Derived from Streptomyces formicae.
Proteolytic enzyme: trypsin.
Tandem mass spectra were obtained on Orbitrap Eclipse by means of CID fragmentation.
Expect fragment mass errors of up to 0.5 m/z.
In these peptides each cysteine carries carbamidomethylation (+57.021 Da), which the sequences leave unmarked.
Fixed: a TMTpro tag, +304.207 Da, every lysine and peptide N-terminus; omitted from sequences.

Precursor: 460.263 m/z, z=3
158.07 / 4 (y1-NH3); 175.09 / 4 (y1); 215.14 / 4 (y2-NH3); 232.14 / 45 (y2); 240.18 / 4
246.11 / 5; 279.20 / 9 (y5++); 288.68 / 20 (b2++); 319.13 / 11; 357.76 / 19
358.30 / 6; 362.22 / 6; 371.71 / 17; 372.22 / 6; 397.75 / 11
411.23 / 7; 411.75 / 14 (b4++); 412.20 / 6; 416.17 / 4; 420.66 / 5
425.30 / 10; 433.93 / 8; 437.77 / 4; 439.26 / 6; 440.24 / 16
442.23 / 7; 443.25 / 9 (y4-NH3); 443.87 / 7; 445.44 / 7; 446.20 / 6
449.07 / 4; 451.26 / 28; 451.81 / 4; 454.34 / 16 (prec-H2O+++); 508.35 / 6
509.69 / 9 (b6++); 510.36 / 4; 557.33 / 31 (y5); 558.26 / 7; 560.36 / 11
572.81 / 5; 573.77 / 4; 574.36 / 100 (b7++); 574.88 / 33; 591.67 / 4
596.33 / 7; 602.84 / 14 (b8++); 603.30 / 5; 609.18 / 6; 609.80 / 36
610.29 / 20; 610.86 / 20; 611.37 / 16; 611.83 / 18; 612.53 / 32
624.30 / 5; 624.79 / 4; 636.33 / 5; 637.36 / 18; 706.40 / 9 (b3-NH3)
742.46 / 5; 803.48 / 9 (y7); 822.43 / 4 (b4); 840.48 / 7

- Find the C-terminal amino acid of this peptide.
  Arginine [R].

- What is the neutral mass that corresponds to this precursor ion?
  1377.767 Da. Working: subtract the proton mass 1.00728 from the m/z, then multiply by 3.

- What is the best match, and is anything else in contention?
  RDFVPVEGR (high, 99%)

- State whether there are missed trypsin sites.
  1 (after R1).